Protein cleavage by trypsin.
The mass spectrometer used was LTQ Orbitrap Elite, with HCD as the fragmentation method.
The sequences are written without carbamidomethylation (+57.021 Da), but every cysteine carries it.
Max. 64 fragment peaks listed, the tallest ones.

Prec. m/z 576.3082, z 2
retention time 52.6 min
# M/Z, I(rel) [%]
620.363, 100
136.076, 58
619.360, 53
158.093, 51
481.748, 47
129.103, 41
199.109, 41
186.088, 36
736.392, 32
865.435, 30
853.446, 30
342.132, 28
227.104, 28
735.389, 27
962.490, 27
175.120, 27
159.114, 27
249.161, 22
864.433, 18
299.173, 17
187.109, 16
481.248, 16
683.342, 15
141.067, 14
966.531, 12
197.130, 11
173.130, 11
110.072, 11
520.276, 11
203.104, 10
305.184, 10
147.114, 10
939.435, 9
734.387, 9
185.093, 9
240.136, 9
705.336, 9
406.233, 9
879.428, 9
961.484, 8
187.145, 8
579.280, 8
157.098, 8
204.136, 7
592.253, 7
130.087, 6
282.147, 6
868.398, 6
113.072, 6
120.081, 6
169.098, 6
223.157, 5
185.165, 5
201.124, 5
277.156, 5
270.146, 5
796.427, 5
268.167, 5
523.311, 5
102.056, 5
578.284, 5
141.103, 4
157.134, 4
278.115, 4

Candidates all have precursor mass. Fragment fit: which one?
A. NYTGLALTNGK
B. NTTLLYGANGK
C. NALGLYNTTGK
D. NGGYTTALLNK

Choice C, NALGLYNTTGK.

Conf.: near certain
Annotation:
136.076	immonium Y
158.093	a2
129.103	y1-H2O
186.088	b2
853.446	y8
299.173	b3
187.109	y2-NH3
683.342	y6
966.531	y9
520.276	y5
305.184	y3
147.114	y1
406.233	y4
204.136	y2
130.087	y1-NH3
282.147	b3-NH3
796.427	y7
Likely interfering peptide: LTAYLEQCR [z=2] - y1 175.120, y4 592.253, y5 705.336, y6 868.398, y7 939.435